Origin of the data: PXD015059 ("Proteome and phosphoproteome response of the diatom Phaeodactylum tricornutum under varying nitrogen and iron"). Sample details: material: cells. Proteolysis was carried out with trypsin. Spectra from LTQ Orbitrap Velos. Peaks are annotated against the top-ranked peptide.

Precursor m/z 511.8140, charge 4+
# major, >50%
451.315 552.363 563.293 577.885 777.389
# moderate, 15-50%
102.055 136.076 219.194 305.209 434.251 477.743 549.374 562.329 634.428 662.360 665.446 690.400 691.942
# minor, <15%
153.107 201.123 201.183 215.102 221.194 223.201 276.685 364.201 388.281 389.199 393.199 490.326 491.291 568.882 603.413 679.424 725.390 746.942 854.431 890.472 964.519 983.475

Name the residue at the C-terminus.
K = lysine.

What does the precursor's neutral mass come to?
In daltons, 2043.227, from (m/z − 1.00728) × 4.

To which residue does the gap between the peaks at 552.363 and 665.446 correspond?
Subtraction gives 113.083, which matches the residue mass of leucine or isoleucine (L/I) (113.084).

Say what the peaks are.
451.315 = y1 +K(+304.21); 552.363 = y2 +T; 276.685 = y2^2+; 665.446 = y3 +L; 549.374 = y4^2+ +K(+304.21); 577.885 = y5^2+ +G; 634.428 = y6^2+ +L; 691.942 = y7^2+ +D; 434.251 = b1 +(+304.21)-E; 563.293 = b2 +E; 662.360 = b3 +V; 777.389 = b4 +D; 890.472 = b5 +L; 690.400 = b7^2+ +GK(+304.21); 746.942 = b8^2+ +L; 568.882 = y5-H2O^2+; 215.102 = VD internal; 490.326 = GK(+304.21) internal; 603.413 = LGK(+304.21) internal; 102.055 = imm E; 305.209 = intact tag

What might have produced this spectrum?
(+304.21)-EEVDLGK(+304.21)LTK(+304.21) (confident, 99%)

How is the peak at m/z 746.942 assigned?
The ion b8^2+ accounts for m/z 746.942: the first 8 residues (EEVDLGKL), charge 2+.

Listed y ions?
y1, y2, y3, y4, y5, y6 and y7.

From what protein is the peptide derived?
Eukaryotic translation initiation factor 3 subunit D (PTTT1_LOCUS9640, A0A8J9S1W0), residues 14 to 23.